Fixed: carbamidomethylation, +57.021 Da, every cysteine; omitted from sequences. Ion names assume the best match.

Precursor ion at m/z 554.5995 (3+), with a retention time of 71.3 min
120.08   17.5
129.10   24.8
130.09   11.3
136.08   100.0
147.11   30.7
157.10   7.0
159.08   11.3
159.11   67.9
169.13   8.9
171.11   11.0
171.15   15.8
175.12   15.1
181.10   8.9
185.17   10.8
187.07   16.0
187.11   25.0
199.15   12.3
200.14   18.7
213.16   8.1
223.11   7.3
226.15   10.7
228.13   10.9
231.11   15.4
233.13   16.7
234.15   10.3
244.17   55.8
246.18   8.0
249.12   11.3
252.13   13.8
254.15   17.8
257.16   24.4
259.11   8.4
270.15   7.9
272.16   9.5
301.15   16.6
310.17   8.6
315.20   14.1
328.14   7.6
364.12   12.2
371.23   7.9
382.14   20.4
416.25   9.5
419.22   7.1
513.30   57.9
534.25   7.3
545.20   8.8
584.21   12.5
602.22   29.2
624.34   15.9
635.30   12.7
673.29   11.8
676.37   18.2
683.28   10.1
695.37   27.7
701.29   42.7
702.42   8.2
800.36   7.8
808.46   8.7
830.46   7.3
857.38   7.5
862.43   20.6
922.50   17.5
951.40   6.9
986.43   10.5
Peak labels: y(1)+ +K (147.11), y(2)+ +P (244.17), y(3)+ +A (315.20), y(4)+ +T (416.25), y(5)+ +P (513.30), y(5)++ (257.16), y(6)+ +Y (676.37), y(8)+ +GE (862.43), b(3)+ +EDH (382.14), b(4)+ +Y (545.20), b(5)+ +G (602.22), b(6)+ +V (701.29), b(7)+ +V (800.36), b(8)+ +G (857.38), b(9)+ +E (986.43), y(1)-H2O+ (129.10), y(1)-NH3+ (130.09), y(2)-H2O+ (226.15), b(3)-H2O+ (364.12), b(5)-H2O+ (584.21), b(6)-H2O+ (683.28), a(6)+ (673.29), GV internal (157.10), GE-CO internal (159.08), VV-CO internal (171.15), GE internal (187.07), VV internal (199.15), PTA-H2O internal (252.13), PTA internal (270.15), Imm-Y (136.08)
Top candidate: EDHYGVVGEYPTAPK
How sure: 99%
Mods: none; Molecular formula: C75H108N18O25; Theoretical neutral mass: 1660.7733 Da; Cleavages seen: 12 of 14; From protein: Calponin-homology (CH) domain-containing protein (fln-2, D0VWL6); Protein positions: 1633-1647; Organism: Caenorhabditis elegans

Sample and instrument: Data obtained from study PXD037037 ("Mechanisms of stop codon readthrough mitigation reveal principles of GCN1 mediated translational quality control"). Species in the dataset: Caenorhabditis elegans and Homo sapiens. Digestion protease: trypsin. Instrument = Q Exactive HF; fragmentation = HCD.